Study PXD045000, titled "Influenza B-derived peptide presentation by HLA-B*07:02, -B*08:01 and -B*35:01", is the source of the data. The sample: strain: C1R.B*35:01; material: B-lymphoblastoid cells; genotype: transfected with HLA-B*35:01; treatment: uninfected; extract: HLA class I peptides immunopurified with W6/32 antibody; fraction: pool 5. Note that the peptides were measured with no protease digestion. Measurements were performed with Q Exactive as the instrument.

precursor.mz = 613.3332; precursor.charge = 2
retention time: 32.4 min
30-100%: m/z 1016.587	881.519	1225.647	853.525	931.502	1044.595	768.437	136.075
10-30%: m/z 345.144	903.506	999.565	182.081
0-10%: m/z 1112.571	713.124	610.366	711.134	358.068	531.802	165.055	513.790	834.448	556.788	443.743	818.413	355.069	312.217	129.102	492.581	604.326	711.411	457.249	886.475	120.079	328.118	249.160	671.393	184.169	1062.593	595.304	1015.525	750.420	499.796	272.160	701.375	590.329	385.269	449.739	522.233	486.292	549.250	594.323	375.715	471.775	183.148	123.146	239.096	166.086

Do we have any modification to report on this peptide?
No, there is none to report.

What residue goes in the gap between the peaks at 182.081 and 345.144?
The residue matching the gap of 163.063 is tyrosine (Y), residue mass 163.063.

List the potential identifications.
IPRKDTGLYY
Confidence: very high

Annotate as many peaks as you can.
136.075 (immonium Y), 182.081 (y1), 183.148 (a2), 272.160 (int TGL), 345.144 (y2), 375.715 (b7-18^2+), 513.790 (b9-18^2+), 556.788 (y9^2+), 604.326 (p-18^2+), 610.366 (b5), 711.411 (b6), 750.420 (b7-18), 768.437 (b7), 853.525 (a8), 881.519 (b8), 1015.525 (y8), 1112.571 (y9), 1225.647 (p)

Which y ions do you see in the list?
y1, y2, y8 and y9.

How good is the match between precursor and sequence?
Using the theoretical m/z of 613.3324, one obtains an error of +1.3 ppm.

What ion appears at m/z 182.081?
m/z 182.081 is identified as y1, representing the last residue (Y), charge 1+.

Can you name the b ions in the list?
b5, b6, b7 and b8.